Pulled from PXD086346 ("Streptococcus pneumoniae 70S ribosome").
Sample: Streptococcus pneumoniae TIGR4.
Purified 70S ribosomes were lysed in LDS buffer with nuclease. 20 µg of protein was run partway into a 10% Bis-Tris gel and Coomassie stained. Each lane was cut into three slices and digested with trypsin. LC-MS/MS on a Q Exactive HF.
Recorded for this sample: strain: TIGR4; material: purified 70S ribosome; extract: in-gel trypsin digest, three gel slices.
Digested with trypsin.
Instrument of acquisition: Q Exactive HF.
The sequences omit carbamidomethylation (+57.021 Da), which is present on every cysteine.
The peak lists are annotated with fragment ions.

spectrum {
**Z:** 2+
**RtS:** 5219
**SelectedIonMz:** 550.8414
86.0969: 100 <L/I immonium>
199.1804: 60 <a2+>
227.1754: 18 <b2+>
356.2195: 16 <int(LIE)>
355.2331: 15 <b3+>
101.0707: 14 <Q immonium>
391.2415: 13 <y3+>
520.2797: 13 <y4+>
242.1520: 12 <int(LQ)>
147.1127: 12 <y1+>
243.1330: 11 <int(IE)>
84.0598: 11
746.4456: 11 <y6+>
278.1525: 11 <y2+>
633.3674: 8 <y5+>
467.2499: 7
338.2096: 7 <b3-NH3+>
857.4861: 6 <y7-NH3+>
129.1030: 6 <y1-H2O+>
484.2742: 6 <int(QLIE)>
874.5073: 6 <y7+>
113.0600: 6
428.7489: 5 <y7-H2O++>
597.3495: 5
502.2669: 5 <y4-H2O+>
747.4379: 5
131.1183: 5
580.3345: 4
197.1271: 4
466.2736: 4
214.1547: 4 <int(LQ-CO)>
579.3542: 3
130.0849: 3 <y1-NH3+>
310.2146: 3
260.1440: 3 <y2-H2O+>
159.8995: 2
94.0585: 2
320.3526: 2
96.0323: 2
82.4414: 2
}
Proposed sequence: ILQLIELMK, 50%; LLQLIELMK, 50%
I/L variants: identical fragment masses.
Neutral mass: 1099.668 Da